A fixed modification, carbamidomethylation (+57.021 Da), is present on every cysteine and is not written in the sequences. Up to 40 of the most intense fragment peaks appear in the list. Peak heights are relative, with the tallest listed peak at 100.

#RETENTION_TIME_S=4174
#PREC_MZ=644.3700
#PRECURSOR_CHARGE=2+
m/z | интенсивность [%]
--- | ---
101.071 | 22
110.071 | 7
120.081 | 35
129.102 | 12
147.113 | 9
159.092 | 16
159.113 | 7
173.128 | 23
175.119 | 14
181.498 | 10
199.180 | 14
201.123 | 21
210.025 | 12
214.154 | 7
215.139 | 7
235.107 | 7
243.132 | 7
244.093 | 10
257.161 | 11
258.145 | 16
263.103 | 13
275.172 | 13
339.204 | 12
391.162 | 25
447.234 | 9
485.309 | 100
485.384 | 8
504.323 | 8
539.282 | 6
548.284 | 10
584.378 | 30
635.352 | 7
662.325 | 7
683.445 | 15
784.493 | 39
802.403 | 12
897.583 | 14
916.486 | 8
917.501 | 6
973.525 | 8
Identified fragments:
* 147.113 = y1 +K
* 275.172 = y2 +Q
* 485.309 = y4 +PI
* 584.378 = y5 +V
* 683.445 = y6 +V
* 784.493 = y7 +T
* 897.583 = y8 +L
* 263.103 = b2 +FD
* 391.162 = b3 +Q
* 129.102 = y1-H2O
* 257.161 = y2-H2O
* 258.145 = y2-NH3
* 235.107 = a2
* 173.128 = internal-TV-CO
* 201.123 = internal-TV
* 215.139 = internal-LT
* 244.093 = internal-DQ
* 339.204 = internal-PIQ
* 101.071 = imm. Q
* 120.081 = imm. F
Potential peptides:
1. FDQLTVVPIQK	99%
Modifications: none
Molecular formula: C60H98N14O17
Precursor error: +1.6 ppm
Protein: Creatinase domain-containing protein (TGME49_261600, S8GLZ3)
Measured neutral mass: 1286.725 Da

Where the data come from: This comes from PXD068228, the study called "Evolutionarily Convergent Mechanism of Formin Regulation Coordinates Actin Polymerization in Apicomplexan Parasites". Species sampled: Toxoplasma gondii ME49. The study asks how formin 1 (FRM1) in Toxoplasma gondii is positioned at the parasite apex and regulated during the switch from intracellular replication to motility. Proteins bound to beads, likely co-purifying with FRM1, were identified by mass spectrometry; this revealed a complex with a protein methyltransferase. Recorded for this sample: strain: ME49; extract: in-gel tryptic digest. Digestion of the proteins employed trypsin. Spectrometer: Orbitrap Eclipse.